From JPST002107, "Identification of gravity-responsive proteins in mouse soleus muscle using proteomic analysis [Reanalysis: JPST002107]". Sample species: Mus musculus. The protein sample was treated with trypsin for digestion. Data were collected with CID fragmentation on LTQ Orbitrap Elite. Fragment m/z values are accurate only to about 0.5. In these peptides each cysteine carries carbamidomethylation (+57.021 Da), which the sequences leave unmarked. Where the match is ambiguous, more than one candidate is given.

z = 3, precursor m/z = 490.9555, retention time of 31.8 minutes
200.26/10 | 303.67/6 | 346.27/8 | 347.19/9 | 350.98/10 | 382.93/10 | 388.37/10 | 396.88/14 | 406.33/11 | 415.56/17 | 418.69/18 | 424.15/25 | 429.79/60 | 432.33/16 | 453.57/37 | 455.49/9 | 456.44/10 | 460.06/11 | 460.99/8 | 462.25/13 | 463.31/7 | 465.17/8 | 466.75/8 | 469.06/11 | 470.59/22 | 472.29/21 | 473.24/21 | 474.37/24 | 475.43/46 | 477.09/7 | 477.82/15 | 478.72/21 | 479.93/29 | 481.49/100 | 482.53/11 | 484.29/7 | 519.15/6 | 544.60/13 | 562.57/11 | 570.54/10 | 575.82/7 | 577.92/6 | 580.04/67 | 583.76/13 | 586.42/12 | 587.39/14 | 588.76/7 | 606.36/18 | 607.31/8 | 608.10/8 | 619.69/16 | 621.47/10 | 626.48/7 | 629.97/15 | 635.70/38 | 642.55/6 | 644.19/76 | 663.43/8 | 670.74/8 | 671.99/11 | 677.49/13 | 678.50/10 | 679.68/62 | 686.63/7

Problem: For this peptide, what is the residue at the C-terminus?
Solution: Lysine, symbol K.

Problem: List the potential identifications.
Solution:
1. IAKAEEELIKAQK [near certain, 99%]

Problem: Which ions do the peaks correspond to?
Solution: 346.27: y3; 474.37: y4; 587.39: y5; 350.98: y6^2; 415.56: y7^2; 479.93: y8^2; 544.60: y9^2; 580.04: y10^2; 644.19: y11^2; 429.79: y11^3; 679.68: y12^2; 453.57: y12^3

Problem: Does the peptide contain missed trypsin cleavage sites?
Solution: No cut occurred after K3 and K10, so the count is 2.